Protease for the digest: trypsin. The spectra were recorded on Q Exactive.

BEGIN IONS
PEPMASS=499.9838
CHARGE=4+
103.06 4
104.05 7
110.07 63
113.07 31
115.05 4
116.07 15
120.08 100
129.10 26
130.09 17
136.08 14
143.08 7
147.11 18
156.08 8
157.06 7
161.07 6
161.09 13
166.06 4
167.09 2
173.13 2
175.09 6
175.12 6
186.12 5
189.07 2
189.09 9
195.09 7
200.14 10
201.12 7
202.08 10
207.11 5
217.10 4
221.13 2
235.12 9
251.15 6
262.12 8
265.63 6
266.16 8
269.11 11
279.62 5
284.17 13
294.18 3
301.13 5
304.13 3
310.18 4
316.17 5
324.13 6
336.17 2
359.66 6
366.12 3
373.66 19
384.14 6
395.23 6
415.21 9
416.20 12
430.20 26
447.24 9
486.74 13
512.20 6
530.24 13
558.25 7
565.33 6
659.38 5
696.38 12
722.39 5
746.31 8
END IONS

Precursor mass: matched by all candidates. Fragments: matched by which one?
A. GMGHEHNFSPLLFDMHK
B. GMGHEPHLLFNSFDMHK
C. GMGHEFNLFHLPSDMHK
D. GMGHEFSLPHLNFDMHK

Best fit: B
For the b and y ions, the match counts are 8 for A, 11 for B, 7 for C and 9 for D.

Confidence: 99%
Marked peaks:
  104.05 Imm-M
  110.07 Imm-H
  120.08 Imm-F
  129.10 y1-H2O
  130.09 y1-NH3
  147.11 y1
  161.07 a2
  167.09 int GH-CO
  189.07 b2
  195.09 int GH
  202.08 int NS
  235.12 int PH
  251.15 int HL
  262.12 int FN
  265.63 y4²⁺
  266.16 y2-H2O
  269.11 int MH
  284.17 y2
  324.13 int GHE
  373.66 b7²⁺
  384.14 int DMH
  415.21 y3
  430.20 b8²⁺
  486.74 b9²⁺
  512.20 b5
  530.24 y4
  746.31 b7